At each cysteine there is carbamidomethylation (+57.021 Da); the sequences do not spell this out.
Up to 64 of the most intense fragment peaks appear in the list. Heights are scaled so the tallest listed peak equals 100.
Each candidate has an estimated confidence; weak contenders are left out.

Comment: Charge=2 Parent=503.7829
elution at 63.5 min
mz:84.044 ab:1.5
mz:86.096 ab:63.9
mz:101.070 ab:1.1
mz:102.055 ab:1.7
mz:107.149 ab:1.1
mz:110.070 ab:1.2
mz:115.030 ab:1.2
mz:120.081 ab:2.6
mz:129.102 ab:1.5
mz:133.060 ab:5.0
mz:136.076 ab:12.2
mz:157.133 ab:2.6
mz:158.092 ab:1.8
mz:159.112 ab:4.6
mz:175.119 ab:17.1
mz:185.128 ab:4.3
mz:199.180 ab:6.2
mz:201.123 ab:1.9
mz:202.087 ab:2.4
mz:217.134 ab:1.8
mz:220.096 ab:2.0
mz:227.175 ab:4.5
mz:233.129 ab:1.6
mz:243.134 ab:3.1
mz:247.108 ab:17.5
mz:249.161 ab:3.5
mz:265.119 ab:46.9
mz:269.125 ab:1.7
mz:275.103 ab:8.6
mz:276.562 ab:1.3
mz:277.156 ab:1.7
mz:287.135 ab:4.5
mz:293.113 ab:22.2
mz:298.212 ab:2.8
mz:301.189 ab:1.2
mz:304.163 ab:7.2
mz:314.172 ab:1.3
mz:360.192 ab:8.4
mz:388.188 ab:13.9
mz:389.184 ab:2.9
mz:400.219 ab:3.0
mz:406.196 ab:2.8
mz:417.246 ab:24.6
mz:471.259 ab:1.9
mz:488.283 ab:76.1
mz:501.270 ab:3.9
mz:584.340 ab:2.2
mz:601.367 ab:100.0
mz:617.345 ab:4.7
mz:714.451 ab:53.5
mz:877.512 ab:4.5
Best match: EYILALER
Posterior probability: 99%
Modifications: none
Formula: C46H75N11O14
Theoretical neutral mass: 1005.5495 Da
Intensity explained: 89%
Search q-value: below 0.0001
From protein: Rhoptry neck protein RON1 (RON1, A0A125YHF5)
Organism: Toxoplasma gondii
Peak assignments: 601.37 [y5]; 488.28 [y4]; 86.10 [immonium L/I]; 714.45 [y6]; 265.12 [a2]; 417.25 [y3]; 293.11 [b2]; 175.12 [y1]; 388.19 [b3-H2O]; 136.08 [immonium Y]; 275.10 [b2-H2O]; 304.16 [y2]; 199.18 [int IL-CO]; 287.14 [y2-NH3]; 227.18 [int IL]; 877.51 [y7]; 185.13 [int LA]; 501.27 [b4-H2O]; 249.16 [int YI-CO]; 243.13 [int LE]; 400.22 [y3-NH3]; 406.20 [b3]; 298.21 [int ILA]; 157.13 [int LA-CO]; 584.34 [y5-NH3]; 471.26 [y4-NH3]; 158.09 [y1-NH3]; 277.16 [int YI]; 102.06 [a1]; 84.04 [immonium E-H2O]; 314.17 [int ALE]; 301.19 [y5^2]

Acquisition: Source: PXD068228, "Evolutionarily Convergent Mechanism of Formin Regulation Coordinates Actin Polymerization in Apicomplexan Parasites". The material is from Toxoplasma gondii ME49. Conditions of this sample: strain: ME49; extract: in-gel tryptic digest. Peptides were produced with trypsin as the protease. Acquisition was done on Orbitrap Eclipse.